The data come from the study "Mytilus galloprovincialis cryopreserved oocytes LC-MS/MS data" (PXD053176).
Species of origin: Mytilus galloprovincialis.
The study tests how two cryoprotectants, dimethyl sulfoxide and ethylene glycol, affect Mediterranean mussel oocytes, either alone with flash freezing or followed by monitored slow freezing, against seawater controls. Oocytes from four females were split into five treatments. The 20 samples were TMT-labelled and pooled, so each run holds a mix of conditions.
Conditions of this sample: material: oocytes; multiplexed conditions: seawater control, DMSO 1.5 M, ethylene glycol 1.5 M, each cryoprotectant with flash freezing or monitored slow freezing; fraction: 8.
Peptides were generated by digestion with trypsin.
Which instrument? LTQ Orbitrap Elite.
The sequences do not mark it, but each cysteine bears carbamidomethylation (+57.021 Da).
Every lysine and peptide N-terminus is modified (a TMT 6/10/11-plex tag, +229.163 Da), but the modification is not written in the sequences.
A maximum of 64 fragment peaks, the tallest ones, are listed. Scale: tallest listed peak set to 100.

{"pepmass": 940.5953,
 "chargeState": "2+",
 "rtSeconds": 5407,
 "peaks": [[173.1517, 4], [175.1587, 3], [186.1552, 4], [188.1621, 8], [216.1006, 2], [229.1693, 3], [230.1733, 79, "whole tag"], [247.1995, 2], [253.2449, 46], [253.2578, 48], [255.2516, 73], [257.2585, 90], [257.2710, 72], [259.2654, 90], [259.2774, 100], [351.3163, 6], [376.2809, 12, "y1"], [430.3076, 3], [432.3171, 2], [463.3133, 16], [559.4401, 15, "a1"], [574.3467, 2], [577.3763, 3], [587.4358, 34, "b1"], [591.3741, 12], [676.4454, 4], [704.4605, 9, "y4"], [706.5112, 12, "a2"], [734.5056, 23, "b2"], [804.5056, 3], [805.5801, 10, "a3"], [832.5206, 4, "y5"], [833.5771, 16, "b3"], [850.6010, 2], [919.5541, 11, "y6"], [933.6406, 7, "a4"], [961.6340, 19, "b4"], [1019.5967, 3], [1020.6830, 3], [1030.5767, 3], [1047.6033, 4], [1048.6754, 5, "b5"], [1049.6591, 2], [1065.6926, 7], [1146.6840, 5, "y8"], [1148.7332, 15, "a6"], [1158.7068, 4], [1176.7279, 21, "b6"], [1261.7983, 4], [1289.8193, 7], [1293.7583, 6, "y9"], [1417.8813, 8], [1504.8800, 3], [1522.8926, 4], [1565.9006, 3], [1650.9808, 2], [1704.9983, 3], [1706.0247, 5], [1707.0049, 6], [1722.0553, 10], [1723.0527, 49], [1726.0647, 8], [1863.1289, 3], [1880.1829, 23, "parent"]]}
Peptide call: KFVQSQSQLK
Certainty: weak, 60%
Close rivals: KFVSQQSQLK (very weak, 15%); none of these (very weak, 25%)